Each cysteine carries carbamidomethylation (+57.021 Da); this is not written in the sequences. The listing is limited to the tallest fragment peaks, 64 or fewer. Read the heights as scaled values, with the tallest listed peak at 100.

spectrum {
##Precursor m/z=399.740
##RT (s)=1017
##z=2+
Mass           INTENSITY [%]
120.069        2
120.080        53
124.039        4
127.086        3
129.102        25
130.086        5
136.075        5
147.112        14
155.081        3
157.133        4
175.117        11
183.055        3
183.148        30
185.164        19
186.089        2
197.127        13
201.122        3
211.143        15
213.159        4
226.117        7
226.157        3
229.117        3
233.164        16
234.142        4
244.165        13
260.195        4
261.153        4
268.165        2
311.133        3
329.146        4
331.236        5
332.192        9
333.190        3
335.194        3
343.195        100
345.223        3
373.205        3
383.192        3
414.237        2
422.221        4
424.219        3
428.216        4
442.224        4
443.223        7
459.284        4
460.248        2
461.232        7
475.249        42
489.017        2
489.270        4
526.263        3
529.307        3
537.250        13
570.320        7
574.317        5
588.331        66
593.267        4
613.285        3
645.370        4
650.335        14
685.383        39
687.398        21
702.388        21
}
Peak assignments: y1 +K 147.112, y2 +P 244.165, y5 +GSS 475.249, y6 +I 588.331, y7 +P 685.383, y7^2 343.195, b2 +IP 211.143, y1-H2O 129.102, y1-NH3 130.086, y6-H2O 570.320, a2 183.148, internal-PIG 268.165, internal-GSSP 329.146, internal-PIGSS 442.224
Likeliest peptide: IPIGSSPK - 95%
Mods: none; Formula: C36H63N9O11; Monoisotopic mass: 797.4647 Da; Organism: Caenorhabditis elegans; Observed mass: 797.465 Da

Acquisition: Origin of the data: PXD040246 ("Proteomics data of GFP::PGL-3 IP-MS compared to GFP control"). Sample species: Caenorhabditis elegans. Sample conditions: material: embryos; treatment: heat stress (26 °C); extract: GFP-Trap immunoprecipitation. Digestion protease: trypsin. Mass spectrometer Orbitrap Exploris 480, fragmentation HCD.